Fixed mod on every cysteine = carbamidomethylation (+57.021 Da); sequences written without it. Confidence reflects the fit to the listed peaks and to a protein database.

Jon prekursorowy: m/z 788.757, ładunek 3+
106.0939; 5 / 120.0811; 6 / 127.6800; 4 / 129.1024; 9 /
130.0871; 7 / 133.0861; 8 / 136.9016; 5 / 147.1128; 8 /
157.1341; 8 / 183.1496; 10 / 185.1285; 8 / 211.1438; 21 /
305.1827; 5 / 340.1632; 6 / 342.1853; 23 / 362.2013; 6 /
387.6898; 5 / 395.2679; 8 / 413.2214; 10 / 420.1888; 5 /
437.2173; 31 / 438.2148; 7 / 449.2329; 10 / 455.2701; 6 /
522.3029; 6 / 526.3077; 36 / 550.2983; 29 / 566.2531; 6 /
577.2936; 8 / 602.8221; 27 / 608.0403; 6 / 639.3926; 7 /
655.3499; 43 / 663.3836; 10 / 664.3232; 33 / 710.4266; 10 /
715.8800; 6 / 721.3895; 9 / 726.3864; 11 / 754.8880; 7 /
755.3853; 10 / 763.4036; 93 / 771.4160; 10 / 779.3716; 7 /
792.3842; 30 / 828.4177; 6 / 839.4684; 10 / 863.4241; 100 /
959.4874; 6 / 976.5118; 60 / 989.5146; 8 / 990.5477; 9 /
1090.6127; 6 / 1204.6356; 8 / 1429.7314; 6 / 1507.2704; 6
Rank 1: ALPLMLAEPPQNLIAQSQSGTGK [99%]
Molecular formula: C103H174N28O33S
Share of listed intensity explained: 78%
Labelled peaks: 863.4241: y9 | 763.4036: y15 2+ | 976.5118: y10 | 655.3499: int(PLMLAE) | 526.3077: b5 | 664.3232: y7 | 437.2173: int(PPQN) | 792.3842: y8 | 550.2983: int(PPQNL) | 342.1853: int(PLM) | 211.1438: int(LP) | 183.1496: int(LP-CO) | 839.4684: b8 | 449.2329: y5 | 663.3836: int(PPQNLI) | 755.3853: y15-NH3 2+ 13C | 710.4266: b7 | 129.1024: y1-H2O | 147.1128: y1 | 185.1285: b2 | 577.2936: y6 | 395.2679: b4 | 157.1341: a2 | 130.0871: y1-NH3 | 639.3926: b6 | 754.8880: y15-NH3 2+ | 455.2701: int(LPLM) | 362.2013: y4 | 340.1632: int(PQN) | 959.4874: y10-NH3 | 305.1827: y3 | 387.6898: y8-H2O 2+

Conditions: The sample comes from Homo sapiens. Fragmentation used: HCD.